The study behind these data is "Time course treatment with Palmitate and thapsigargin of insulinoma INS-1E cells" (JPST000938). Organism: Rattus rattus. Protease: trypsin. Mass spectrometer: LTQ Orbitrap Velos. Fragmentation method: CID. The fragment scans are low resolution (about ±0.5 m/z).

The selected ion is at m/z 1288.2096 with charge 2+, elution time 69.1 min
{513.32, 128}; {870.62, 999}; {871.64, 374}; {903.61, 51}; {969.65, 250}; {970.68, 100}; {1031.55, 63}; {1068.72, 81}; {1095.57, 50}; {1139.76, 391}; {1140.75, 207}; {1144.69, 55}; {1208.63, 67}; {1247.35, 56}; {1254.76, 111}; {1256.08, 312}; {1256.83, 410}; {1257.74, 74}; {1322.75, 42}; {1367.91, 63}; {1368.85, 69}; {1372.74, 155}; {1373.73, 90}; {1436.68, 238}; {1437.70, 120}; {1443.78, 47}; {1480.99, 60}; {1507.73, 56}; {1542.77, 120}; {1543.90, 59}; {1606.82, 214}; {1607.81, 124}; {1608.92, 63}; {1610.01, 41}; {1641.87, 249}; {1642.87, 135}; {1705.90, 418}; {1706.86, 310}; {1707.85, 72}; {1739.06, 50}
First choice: (itraq8)-SGIM(ox)EEQLLDAVVPFLPLQR, 90%
Chemical formula: C109[13C]7H191N28[15N]O34S
Monoisotopic mass: 2574.4034 Da
Precursor error: +0.5 ppm
Share of listed intensity explained: 66%
Source protein: Torsin-2A (Tor2a, Q6AYR4)
Position in protein: 246-265
Residues whose order the peaks leave open: S1-Q7, P14-L16, P17-R20
Matched peaks:
{513.32, 128} <y4>; {870.62, 999} <y7>; {871.64, 374} <y7 M+1>; {903.61, 51} <none>; {969.65, 250} <y8>; {970.68, 100} <y8 M+1>; {1031.55, 63} <none>; {1068.72, 81} <y9>; {1095.57, 50} <b7>; {1139.76, 391} <y10>; {1140.75, 207} <y10 M+1>; {1144.69, 55} <none>; {1208.63, 67} <b8>; {1247.35, 56} <none>; {1254.76, 111} <y11>; {1256.08, 312} <none>; {1256.83, 410} <none>; {1257.74, 74} <none>; {1322.75, 42} <none>; {1367.91, 63} <y12>; {1368.85, 69} <none>; {1372.74, 155} <none>; {1373.73, 90} <none>; {1436.68, 238} <b10>; {1437.70, 120} <b10 M+1>; {1443.78, 47} <none>; {1480.99, 60} <y13>; {1507.73, 56} <b11>; {1542.77, 120} <none>; {1543.90, 59} <none>; {1606.82, 214} <b12>; {1607.81, 124} <b12 M+1>; {1608.92, 63} <none>; {1610.01, 41} <none>; {1641.87, 249} <none>; {1642.87, 135} <none>; {1705.90, 418} <b13>; {1706.86, 310} <b13 M+1>; {1707.85, 72} <none>; {1739.06, 50} <none>